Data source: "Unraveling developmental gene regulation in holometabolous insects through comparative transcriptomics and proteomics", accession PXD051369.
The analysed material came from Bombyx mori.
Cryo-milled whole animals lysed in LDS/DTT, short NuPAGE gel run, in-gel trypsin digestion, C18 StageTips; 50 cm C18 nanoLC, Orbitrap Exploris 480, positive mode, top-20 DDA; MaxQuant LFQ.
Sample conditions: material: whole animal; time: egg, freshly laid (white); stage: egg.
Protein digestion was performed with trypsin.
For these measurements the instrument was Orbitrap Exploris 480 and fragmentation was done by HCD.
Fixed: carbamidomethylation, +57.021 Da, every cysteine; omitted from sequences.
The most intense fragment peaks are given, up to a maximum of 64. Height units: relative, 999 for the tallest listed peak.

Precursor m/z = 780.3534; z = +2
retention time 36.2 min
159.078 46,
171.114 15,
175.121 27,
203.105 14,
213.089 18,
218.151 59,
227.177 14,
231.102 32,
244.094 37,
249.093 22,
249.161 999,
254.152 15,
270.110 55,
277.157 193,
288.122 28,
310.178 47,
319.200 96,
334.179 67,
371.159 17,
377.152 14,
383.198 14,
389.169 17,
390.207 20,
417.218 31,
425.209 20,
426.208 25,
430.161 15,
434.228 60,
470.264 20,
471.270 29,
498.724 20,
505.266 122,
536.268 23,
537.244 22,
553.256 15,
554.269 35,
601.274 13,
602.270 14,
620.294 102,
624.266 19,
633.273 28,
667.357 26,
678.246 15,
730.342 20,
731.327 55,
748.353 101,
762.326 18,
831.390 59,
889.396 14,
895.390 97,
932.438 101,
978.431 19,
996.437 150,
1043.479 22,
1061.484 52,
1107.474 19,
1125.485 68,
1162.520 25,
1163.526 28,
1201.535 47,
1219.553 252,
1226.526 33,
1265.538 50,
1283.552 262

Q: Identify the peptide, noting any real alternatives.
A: YIGTETM[Oxidation]QDADTAK
Confidence: 0.99
Competing matches: none

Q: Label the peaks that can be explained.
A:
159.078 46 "GT internal",
171.114 15 "IG internal",
175.121 27 "?",
203.105 14 "?",
213.089 18 "?",
218.151 59 "y2",
227.177 14 "?",
231.102 32 "?",
244.094 37 "QD internal",
249.093 22 "TM[Oxidation] internal",
249.161 999 "a2",
254.152 15 "?",
270.110 55 "GTE-H2O internal",
277.157 193 "b2",
288.122 28 "GTE internal",
310.178 47 "?",
319.200 96 "y3",
334.179 67 "b3",
371.159 17 "?",
377.152 14 "TM[Oxidation]Q internal",
383.198 14 "?",
389.169 17 "GTET internal",
390.207 20 "?",
417.218 31 "b4-H2O",
425.209 20 "?",
426.208 25 "?",
430.161 15 "QDAD internal",
434.228 60 "y4",
470.264 20 "?",
471.270 29 "?",
498.724 20 "y9 2+",
505.266 122 "y5",
536.268 23 "?",
537.244 22 "?",
553.256 15 "?",
554.269 35 "?",
601.274 13 "?",
602.270 14 "?",
620.294 102 "y6",
624.266 19 "?",
633.273 28 "y12-H2O 2+",
667.357 26 "?",
678.246 15 "?",
730.342 20 "y7-H2O",
731.327 55 "y7-NH3",
748.353 101 "y7",
762.326 18 "?",
831.390 59 "y8-CH4SO",
889.396 14 "?",
895.390 97 "y8",
932.438 101 "y9-CH4SO",
978.431 19 "y9-H2O",
996.437 150 "y9",
1043.479 22 "?",
1061.484 52 "y10-CH4SO",
1107.474 19 "y10-H2O",
1125.485 68 "y10",
1162.520 25 "?",
1163.526 28 "?",
1201.535 47 "?",
1219.553 252 "y12-CH4SO",
1226.526 33 "y11",
1265.538 50 "y12-H2O",
1283.552 262 "y12"

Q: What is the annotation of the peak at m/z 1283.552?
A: Identity of m/z 1283.552: y12 - the last 12 residues (GTETMQDADTAK), charge 1+.

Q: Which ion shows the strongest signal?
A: The peak at m/z 249.161 belongs to a2, i.e. the first 2 residues (YI), charge 1+, minus CO.